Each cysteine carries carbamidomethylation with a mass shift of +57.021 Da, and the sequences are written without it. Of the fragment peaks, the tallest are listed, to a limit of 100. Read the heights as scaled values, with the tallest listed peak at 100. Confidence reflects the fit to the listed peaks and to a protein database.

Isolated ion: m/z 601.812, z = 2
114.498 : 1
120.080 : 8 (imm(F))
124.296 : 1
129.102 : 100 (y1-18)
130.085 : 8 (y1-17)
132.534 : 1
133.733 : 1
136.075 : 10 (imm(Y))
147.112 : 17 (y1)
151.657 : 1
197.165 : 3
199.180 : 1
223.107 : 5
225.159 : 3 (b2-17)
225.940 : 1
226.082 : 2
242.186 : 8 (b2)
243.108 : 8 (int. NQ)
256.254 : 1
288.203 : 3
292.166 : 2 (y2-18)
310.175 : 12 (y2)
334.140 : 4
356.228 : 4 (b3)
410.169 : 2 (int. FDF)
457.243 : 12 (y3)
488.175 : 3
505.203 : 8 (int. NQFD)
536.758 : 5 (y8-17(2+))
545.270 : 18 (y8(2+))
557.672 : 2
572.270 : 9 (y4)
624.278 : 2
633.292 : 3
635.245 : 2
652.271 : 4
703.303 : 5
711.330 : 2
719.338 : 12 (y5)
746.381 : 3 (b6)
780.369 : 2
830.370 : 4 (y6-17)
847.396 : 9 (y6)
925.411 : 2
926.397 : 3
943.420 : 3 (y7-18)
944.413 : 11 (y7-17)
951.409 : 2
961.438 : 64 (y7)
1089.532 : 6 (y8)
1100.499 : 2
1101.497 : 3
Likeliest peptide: IKNQFDFYK (0.99)
Mods: none | Intensity explained: 84% | Bond coverage: 8 of 8 | Protein's organism: Flavobacterium johnsoniae | Measured neutral mass: 1201.609 Da

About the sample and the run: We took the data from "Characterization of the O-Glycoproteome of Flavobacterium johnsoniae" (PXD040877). The material is from Flavobacterium johnsoniae UW101. The sample: strain: UW101; extract: SDS-PAGE gel bands, trypsin digest. Digested with trypsin. The instrument in this experiment was Orbitrap Fusion Lumos.